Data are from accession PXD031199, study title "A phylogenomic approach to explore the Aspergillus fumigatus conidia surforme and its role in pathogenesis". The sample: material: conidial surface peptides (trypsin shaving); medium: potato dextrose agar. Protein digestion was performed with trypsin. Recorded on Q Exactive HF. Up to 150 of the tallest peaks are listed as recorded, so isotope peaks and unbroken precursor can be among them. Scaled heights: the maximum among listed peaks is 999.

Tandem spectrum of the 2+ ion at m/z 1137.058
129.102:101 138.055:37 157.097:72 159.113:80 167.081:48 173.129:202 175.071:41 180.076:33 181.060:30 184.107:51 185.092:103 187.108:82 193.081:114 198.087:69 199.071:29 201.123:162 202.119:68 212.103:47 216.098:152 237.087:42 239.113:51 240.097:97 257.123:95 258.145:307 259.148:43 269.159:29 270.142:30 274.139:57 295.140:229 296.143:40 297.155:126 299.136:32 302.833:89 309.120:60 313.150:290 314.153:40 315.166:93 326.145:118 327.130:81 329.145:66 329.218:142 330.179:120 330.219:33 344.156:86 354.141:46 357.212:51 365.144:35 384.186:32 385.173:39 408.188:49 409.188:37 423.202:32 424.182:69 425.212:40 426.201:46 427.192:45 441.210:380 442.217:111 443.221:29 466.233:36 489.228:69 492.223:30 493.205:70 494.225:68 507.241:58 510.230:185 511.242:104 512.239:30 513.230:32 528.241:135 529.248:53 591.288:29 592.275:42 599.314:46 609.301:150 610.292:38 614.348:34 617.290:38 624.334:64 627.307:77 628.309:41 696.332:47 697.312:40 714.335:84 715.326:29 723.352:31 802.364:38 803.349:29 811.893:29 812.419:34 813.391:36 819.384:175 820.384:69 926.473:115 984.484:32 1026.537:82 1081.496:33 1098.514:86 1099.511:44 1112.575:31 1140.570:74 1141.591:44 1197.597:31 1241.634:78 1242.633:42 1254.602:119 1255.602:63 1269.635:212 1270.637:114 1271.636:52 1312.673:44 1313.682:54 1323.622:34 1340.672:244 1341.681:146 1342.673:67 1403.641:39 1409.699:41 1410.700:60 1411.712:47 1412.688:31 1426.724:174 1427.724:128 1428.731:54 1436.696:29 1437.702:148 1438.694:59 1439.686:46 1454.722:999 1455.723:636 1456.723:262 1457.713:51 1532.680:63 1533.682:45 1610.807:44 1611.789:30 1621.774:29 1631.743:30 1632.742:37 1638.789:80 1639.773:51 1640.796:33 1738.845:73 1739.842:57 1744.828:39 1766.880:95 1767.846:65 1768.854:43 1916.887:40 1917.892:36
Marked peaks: 173.129 -> a2, 175.071 -> y2-H2O, 193.081 -> y2, 201.123 -> b2, 258.145 -> b3, 259.148 -> b3 isotope, 274.139 -> y3-H2O, 295.140 -> internal PSQ-H2O, 296.143 -> internal PSQ-H2O isotope, 297.155 -> internal QSV-H2O, 299.136 -> internal NPS, 313.150 -> internal PSQ, 314.153 -> internal PSQ isotope, 315.166 -> internal QSV, 326.145 -> internal SQQ-H2O, 329.145 -> internal GVGD, 329.218 -> a4, 330.219 -> a4 isotope, 344.156 -> internal SQQ, 357.212 -> b4, 427.192 -> internal NPSQ, 441.210 -> internal PSQQ, 442.217 -> internal PSQQ isotope, 443.221 -> internal QQSV, 489.228 -> y5-H2O, 507.241 -> y5, 511.242 -> b6-H2O, 528.241 -> internal PSQQS, 529.248 -> internal PSQQS isotope, 617.290 -> y6-H2O, 624.334 -> b7-H2O, 627.307 -> internal PSQQSV, 628.309 -> internal PSQQSV isotope, 802.364 -> y8-NH3, 819.384 -> y8, 820.384 -> y8 isotope, 1026.537 -> b10, 1269.635 -> b12, 1270.637 -> b12 isotope, 1271.636 -> b12 2nd isotope, 1312.673 -> a13, 1313.682 -> a13 isotope, 1340.672 -> b13, 1341.681 -> b13 isotope, 1403.641 -> y13, 1426.724 -> a14, 1427.724 -> a14 isotope, 1428.731 -> a14 2nd isotope, 1436.696 -> b14-H2O, 1437.702 -> b14-NH3, 1438.694 -> b14-NH3 isotope, 1439.686 -> b14-NH3 2nd isotope, 1454.722 -> b14, 1455.723 -> b14 isotope, 1456.723 -> b14 2nd isotope, 1532.680 -> y14, 1533.682 -> y14 isotope, 1610.807 -> a16, 1621.774 -> b16-NH3, 1631.743 -> y15, 1632.742 -> y15 isotope, 1638.789 -> b16, 1744.828 -> y16, 1766.880 -> b17, 1916.887 -> y18, 1917.892 -> y18 isotope
Proposed peptide: SLGVGDLVERNEANPSQQSVSS (99%)
Mods: none | Elemental formula: C92H153N29O38 | Matched intensity: 62% | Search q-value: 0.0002 | Order taken from the database: S1-L2, G5-D6, N11-E12, P15-S16, Q18-V20